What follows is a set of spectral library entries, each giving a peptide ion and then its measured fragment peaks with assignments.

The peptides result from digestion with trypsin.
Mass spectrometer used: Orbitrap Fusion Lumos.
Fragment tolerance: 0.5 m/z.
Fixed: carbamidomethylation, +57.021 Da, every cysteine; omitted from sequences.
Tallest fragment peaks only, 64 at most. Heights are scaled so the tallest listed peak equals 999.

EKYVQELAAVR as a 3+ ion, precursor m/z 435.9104
101.1   29
102.0   86 [a(1)]
115.0   25
129.1   113
130.0   32
136.1   97 [immonium Y]
142.1   23
143.1   66
157.1   27 [y(1)-H2O]
158.1   57 [y(1)-NH3]
171.0   23
175.2   234 [y(1)]
185.1   27
195.1   26
196.2   36
197.2   51
222.1   40
224.1   39
235.2   79
237.7   61
240.1   126 [b(2)-H2O]
241.1   85
242.1   26
246.9   30
257.1   105 [y(2)-NH3]
258.1   75
274.2   134 [y(2)]
293.3   40
310.2   48
328.2   52 [y(3)-NH3]
339.1   49
345.2   345 [y(3)]
351.1   113
385.0   119
399.2   42 [y(4)-NH3]
403.2   126 [b(3)-H2O]
416.3   999 [y(4)]
417.2   57 [y(4) M+1]
419.2   41
421.2   77 [b(3)]
474.3   76
480.2   49
502.3   164 [b(4)-H2O]
514.2   107
519.3   50
520.2   56 [b(4)]
529.3   358 [y(5)]
532.2   55
585.2   33
613.3   36
630.3   53 [b(5)-H2O]
631.3   35
640.4   34
643.3   35
658.4   201 [y(6)]
659.2   27 [y(6) M+1]
661.3   51
741.4   27
751.4   21
759.3   54 [b(6)-H2O]
760.3   20
769.4   21
777.4   42 [b(6)]
786.4   20 [y(7)]
Chance of being right: 99%

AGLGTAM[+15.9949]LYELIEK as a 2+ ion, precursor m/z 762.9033
110.1   450
129.1   764 [b(2)]
130.1   918
136.1   331 [immonium Y]
143.1   362
147.1   856 [y(1)]
154.9   322
157.1   979
159.1   513
169.1   480
175.2   600
199.1   495
200.2   368
212.1   366
216.0   662
226.1   683
227.2   483
234.1   766
235.1   467
240.2   469
242.1   536 [b(3)]
243.2   727
244.2   593
258.2   916
270.1   598
276.1   680 [y(2)]
288.1   999
298.1   607
311.2   435
332.1   381
343.1   425
356.1   541
372.2   421
382.2   425 [b(5)-H2O]
389.3   946 [y(3)]
397.4   658
406.3   516
415.1   444
424.3   474
448.3   388
471.3   418 [b(6)]
472.4   397
502.2   763 [y(4)]
512.3   380
527.3   436
528.2   513
573.3   334
617.2   327
631.2   660
632.2   602
649.1   601
650.3   458
677.3   337
689.4   370
692.5   393
718.4   894
754.3   559
779.3   334
794.5   836 [y(6)]
795.5   971
805.5   485
806.4   465
907.5   474 [y(7)]
908.4   648
Chance of being right: 99%

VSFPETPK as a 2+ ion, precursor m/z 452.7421
110.2   66
111.1   15
114.0   38
120.1   999 [immonium F]
124.1   18
127.1   14
129.1   161 [y(1)-H2O]
130.1   44
141.0   29
147.1   75 [y(1)]
156.3   20
159.1   298 [a(2)]
169.1   51 [b(2)-H2O]
187.0   174 [b(2)]
199.1   43
201.2   16
207.2   93
213.1   20
217.2   74
225.0   17
226.2   113 [y(2)-H2O]
227.1   159 [y(2)-NH3]
233.1   21
235.0   40
242.9   14
244.2   521 [y(2)]
245.1   74
283.9   57
286.2   246 [y(5)^2]
301.2   72
310.1   112
316.3   51 [b(3)-H2O]
327.2   55 [y(3)-H2O]
328.1   274 [y(3)-NH3]
345.3   234 [y(3)]
359.5   31
381.4   34
390.4   26
413.3   60
421.8   44
443.6   57
456.1   47 [y(4)-H2O]
457.3   29
474.2   54 [y(4)]
475.0   89
527.2   58
535.3   42
544.2   49
553.3   114 [y(5)-H2O]
571.3   871 [y(5)]
572.1   46 [y(5) M+1]
583.3   29
601.1   40
644.3   103
647.2   22
678.2   18
685.5   15
700.5   36
714.2   29
718.3   189 [y(6)]
757.4   17
787.5   32
805.4   448 [y(7)]
806.5   17 [y(7) M+1]
Chance of being right: 99%

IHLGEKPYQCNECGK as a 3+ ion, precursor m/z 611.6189
102.1   71
110.1   647 [immonium H]
111.0   80
129.2   999 [y(1)-H2O]
130.2   259
133.0   90
147.2   80 [y(1)]
157.2   90
166.1   826
167.0   104
171.1   80
178.2   168
187.1   94 [y(2)-NH3]
204.0   146 [y(2)]
216.1   73
223.1   521 [a(2)]
224.2   122
233.2   97 [b(2)-H2O]
234.2   445
235.2   89
240.2   221
241.2   119
248.1   107
251.1   945 [b(2)]
252.2   209
346.1   98 [b(3)-H2O or y(3)-H2O]
364.1   542 [y(3) or b(3)]
365.0   284
386.3   88
387.1   128
389.3   84
404.2   113
428.4   140
437.5   77
444.1   90
466.9   73
486.5   120
516.0   85
532.3   120 [b(5)-H2O]
538.0   110
568.7   179
574.2   856 [y(14)^3]
578.6   240 [y(9)^2]
590.1   137 [y(5)-NH3]
607.2   136 [y(5)]
633.8   107
642.2   100 [y(10)^2]
643.0   166
719.6   66
726.6   90
735.4   253 [y(12)^2 or b(12)^2]
736.0   240
750.0   101
767.3   213 [y(6)]
768.1   141
783.5   159
791.7   111 [y(13)^2]
792.5   618
817.4   102
878.2   131
879.1   112
895.5   83
953.4   70
1156.4   86
Chance of being right: 99%